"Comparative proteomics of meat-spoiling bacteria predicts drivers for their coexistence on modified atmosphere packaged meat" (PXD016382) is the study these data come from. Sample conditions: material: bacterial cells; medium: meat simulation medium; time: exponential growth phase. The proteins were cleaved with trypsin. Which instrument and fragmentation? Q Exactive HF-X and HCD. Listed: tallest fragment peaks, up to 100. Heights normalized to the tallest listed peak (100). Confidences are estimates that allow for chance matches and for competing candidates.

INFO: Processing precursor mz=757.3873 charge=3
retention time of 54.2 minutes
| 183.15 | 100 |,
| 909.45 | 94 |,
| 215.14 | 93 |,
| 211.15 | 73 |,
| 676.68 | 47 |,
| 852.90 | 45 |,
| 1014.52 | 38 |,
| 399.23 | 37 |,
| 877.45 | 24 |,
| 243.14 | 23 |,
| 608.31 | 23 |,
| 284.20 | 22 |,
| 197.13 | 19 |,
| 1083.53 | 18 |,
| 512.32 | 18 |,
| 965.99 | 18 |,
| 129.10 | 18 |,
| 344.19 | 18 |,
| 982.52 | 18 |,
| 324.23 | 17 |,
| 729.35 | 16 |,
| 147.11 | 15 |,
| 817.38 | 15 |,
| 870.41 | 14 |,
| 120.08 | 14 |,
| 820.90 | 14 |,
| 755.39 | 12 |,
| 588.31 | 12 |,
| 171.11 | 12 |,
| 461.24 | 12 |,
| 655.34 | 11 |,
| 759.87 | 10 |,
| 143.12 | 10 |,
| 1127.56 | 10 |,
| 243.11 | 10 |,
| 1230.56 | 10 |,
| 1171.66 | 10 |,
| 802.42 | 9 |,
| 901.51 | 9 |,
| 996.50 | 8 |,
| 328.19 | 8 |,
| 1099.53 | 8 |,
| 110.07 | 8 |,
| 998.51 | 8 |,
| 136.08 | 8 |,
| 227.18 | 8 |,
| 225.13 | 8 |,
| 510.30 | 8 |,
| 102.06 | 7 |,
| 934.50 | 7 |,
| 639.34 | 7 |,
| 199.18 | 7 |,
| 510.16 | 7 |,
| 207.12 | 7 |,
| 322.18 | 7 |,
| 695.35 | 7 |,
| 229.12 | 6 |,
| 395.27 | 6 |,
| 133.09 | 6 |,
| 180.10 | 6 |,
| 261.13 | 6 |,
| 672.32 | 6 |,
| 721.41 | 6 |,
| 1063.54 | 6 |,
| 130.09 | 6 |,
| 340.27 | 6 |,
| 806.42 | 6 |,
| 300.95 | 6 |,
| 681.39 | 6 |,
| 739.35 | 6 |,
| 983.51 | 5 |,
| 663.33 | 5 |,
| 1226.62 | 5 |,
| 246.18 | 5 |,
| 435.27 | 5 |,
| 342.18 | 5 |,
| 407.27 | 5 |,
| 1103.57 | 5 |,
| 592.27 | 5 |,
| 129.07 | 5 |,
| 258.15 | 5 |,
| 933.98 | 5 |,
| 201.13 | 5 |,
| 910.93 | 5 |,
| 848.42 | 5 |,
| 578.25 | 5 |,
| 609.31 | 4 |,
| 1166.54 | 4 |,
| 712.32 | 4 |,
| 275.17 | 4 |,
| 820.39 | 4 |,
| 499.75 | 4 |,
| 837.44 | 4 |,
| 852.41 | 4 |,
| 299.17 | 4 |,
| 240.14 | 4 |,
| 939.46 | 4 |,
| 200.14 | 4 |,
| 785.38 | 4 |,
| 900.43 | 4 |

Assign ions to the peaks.
a1 102.06, immonium F 120.08, y1-H2O 129.10, y1-NH3 130.09, immonium Y 136.08, y1 147.11, a2 215.14, b2-H2O 225.13, b2 243.14, y2 246.18, b3-H2O 322.18, int(IPI) 324.23, int(PIIA) 395.27, b4-H2O 435.27, y9^2 499.75, int(PIIAD) 510.30, y6 608.31, int(PIIADE) 639.34, y18^3 676.68, y12^2 695.35, y7 755.39, y13^2 759.87, y8-CH4SO 806.42, y14^2 817.38, y15-CH4SO^2 820.90, y8-H2O 852.41, y15^2 852.90, y8 870.41, y16-CH4SO^2 877.45, y16^2 909.45, y17-CH4SO^2 933.98, y17^2 965.99, y18-CH4SO^2 982.52, y9 998.51, y18^2 1014.52, y10 1127.56, y11 1226.62

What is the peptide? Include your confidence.
1. EIPIIADEYVEKDFGTGM[Oxidation]VK	99%